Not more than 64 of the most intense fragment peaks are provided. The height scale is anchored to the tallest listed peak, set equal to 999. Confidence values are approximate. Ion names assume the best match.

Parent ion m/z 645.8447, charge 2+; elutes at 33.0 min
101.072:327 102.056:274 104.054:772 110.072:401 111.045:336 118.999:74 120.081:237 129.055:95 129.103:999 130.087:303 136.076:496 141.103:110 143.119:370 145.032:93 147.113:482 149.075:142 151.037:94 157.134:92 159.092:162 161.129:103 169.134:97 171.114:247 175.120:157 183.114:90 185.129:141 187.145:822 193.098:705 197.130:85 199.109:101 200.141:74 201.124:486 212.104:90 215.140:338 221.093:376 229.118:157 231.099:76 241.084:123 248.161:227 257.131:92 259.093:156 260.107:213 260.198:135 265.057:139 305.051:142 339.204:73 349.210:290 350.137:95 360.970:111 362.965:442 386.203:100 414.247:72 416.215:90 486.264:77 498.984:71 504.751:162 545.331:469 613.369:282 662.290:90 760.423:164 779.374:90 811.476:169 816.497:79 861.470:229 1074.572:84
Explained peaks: 147.113 [y(1) +K] | 248.161 [y(2) +T] | 349.210 [y(3) +T] | 545.331 [y(5) +PV] | 760.423 [y(7) +SQ] | 861.470 [y(8) +T] | 171.114 [b(2) +GL] | 129.103 [y(1)-18] | 130.087 [y(1)-17] | 486.264 [y(9)-18^2] | 143.119 [a(2)] | 101.072 [Imm-Q] | 104.054 [Imm-M]
Peptide call: GLMQTSQPVTTK, 99%
Modified residues: none
Molecular formula: C54H95N15O19S
Intensity explained: 34%
Protein match: Protein argonaute (KSMBR1_2047, Q1PV30)
Taxon: Kuenenia stuttgartiensis
Residues the ladder does not order: G1-L2, M3-Q4, S6-Q7, P8-V9

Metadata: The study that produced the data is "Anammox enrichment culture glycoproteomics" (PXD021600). The study's record names Candidatus Kuenenia stuttgartensis and Candidatus Brocadia sapporoensis. Recorded for this sample: material: enrichment culture biomass. Digestion was done with trypsin. Run on Q Exactive, fragmented with HCD.